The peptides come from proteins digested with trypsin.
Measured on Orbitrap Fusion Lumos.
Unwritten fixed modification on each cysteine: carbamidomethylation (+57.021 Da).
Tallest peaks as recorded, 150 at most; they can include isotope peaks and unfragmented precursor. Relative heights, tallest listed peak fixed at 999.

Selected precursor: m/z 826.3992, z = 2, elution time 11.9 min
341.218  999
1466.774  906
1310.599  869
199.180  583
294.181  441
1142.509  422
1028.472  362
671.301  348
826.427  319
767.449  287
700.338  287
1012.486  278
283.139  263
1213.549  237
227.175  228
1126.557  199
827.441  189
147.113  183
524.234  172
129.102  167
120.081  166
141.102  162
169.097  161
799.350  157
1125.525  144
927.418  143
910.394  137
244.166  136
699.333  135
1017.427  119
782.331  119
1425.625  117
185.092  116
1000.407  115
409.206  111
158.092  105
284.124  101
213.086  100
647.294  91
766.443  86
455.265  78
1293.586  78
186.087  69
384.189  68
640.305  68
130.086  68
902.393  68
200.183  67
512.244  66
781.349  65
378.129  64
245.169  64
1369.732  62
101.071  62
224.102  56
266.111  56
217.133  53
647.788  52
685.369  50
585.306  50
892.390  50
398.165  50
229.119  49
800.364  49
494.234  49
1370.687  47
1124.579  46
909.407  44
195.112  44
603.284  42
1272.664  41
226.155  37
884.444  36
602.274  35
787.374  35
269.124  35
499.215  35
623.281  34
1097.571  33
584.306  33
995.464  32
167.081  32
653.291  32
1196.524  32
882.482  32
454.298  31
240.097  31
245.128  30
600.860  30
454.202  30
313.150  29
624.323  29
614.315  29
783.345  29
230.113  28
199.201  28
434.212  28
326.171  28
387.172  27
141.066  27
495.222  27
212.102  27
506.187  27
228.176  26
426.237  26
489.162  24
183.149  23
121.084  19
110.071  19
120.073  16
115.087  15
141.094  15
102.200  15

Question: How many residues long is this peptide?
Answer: Its length is 14 residues.

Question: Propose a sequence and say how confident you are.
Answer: {"LLDPANTQQFDDFK": 0.99}

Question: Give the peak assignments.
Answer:
- imm Q, 101.07
- imm F, 120.08
- imm F iso1, 121.08
- y1-H2O, 129.10
- y1-NH3, 130.09
- internal PA-CO, 141.10
- y1, 147.11
- internal AN-CO, 158.09
- internal PA, 169.10
- internal DP-CO, 185.09
- internal AN, 186.09
- a2, 199.18
- a2 iso1, 200.18
- internal TQ-H2O, 212.10
- internal DP, 213.09
- b2, 227.18
- b2 iso1, 228.18
- internal LD, 229.12
- internal TQ, 230.11
- internal PAN, 283.14
- internal DPA, 284.12
- y2, 294.18
- internal LDP, 326.17
- internal FDD, 378.13
- internal PANT, 384.19
- internal DPAN, 398.17
- y3, 409.21
- internal QFDD, 506.19
- internal PANTQ, 512.24
- y4, 524.23
- internal PANTQQ, 640.31
- y11-NH3++, 647.29
- y5-H2O, 653.29
- y5, 671.30
- y6-H2O, 781.35
- y6-NH3, 782.33
- y7-H2O, 909.41
- y7-NH3, 910.39
- y7, 927.42
- y8, 1028.47
- y9, 1142.51
- y10-NH3, 1196.52
- y10, 1213.55
- y11, 1310.60
- y12, 1425.63

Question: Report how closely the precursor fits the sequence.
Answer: The computed m/z is 826.4018; the error is therefore -3.1 ppm.

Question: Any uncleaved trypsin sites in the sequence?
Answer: It has none.